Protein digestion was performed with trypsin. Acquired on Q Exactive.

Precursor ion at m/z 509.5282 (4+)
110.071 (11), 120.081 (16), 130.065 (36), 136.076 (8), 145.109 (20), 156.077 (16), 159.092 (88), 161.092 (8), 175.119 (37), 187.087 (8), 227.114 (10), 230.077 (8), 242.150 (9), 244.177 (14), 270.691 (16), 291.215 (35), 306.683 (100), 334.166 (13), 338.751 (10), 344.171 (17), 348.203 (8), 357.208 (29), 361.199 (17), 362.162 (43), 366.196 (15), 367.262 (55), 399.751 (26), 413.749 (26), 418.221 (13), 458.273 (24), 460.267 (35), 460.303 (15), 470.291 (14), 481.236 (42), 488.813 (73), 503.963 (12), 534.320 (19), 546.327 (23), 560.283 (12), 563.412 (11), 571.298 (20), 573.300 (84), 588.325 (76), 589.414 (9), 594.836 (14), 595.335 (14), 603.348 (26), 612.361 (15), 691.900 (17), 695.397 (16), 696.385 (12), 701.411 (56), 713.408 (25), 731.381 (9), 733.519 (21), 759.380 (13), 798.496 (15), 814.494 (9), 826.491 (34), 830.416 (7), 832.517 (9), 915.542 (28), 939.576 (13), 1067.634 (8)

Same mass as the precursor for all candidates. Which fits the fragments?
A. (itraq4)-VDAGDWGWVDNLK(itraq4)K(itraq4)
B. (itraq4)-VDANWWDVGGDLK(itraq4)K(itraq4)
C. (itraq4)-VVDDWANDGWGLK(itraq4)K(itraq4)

C fits best. b and y ions matched in the spectrum: 4 for A, 4 for B and 14 for C.

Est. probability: 99%
Annotation: 291.22 is y1 +K(itraq4), 563.41 is y2 +K(itraq4), 338.75 is y3²⁺ +L, 733.52 is y4 +G, 367.26 is y4²⁺, 460.30 is y5²⁺ +W, 488.81 is y6²⁺ +G, 546.33 is y7²⁺ +D, 603.35 is y8²⁺ +N, 244.18 is b1 +(itraq4)-V, 458.27 is b3 +VD, 573.30 is b4 +D, 759.38 is b5 +W, 830.42 is b6 +A, 594.84 is y8-NH3²⁺, 731.38 is a5, 159.09 is imm W, 145.11 is intact tag, 595.34 is y8-NH3²⁺ M+1